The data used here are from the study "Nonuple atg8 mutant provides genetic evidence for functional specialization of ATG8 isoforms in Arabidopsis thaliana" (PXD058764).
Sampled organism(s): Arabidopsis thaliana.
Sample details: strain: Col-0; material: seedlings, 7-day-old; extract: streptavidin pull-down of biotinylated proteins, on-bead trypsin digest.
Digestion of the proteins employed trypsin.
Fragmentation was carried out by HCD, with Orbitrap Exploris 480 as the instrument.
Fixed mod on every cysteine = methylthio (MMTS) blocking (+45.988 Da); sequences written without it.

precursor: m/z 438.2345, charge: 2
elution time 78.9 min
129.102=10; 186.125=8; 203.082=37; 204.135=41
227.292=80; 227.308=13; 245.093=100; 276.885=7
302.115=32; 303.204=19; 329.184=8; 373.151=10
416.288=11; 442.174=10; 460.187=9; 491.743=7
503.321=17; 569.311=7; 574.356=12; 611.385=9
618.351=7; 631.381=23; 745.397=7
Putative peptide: FN[Ammonia-loss]GASLVGK, moderate, 75%
Precursor neutral mass: 874.454 Da
Marked peaks: 245.093 b2, 204.135 y2, 302.115 b3, 631.381 y7, 303.204 y3, 503.321 y5, 574.356 y6, 416.288 y4, 129.102 y1-H2O, 442.174 b5-H2O, 373.151 b4, 460.187 b5, 329.184 GASL internal, 186.125 y2-H2O